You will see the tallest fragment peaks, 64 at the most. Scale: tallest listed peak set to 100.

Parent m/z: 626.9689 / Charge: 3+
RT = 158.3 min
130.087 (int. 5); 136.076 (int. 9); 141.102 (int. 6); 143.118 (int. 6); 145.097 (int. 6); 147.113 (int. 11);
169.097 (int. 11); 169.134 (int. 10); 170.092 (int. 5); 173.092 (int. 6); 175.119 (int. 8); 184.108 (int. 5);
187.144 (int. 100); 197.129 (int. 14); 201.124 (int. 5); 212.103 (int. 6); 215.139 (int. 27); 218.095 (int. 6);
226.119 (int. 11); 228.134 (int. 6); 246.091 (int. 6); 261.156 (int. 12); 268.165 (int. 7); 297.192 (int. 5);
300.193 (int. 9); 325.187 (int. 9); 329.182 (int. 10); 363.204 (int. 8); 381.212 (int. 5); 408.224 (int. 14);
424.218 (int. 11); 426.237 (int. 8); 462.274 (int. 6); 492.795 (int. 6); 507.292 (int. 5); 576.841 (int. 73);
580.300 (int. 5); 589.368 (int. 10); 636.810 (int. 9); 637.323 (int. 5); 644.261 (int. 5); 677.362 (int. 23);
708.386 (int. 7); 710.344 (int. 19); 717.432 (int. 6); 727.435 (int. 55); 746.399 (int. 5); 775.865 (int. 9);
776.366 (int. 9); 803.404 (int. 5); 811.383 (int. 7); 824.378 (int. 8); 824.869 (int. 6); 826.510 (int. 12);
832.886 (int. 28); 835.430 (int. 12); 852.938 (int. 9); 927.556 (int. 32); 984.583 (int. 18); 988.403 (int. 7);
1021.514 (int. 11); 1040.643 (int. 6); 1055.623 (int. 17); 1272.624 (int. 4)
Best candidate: TLNMFGGHWGTPGVYNK
Probability: 0.99
Could also be: -
Mods: none
Precursor mass error: -1.8 ppm
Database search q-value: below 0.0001
Measured neutral mass: 1877.885 Da
Ions assigned:
187.144 → a2
832.886 → y15^2
215.139 → b2
677.362 → y6
710.344 → y13^2
197.129 → b2-H2O
261.156 → y2
835.430 → y8
424.218 → y3
147.113 → y1
1021.514 → y9
329.182 → b3
636.810 → y12^2
776.366 → y14^2+i
136.076 → immonium Y
775.865 → y14^2
824.378 → y15-NH3^2
218.095 → internal NM-CO
228.134 → internal LN
246.091 → internal NM
130.087 → y1-NH3
1272.624 → y12
Probable second peptide in the scan: VPAGPLQSLTLR, 2+, precursor 626.38. Ions: y1 175.119, b3 268.165, b4 325.187, y5 589.368, y9 984.583, y10 1055.623

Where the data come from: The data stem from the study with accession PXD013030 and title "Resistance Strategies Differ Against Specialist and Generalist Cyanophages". Proteolysis was carried out with trypsin. Spectra were recorded on Q Exactive using HCD fragmentation.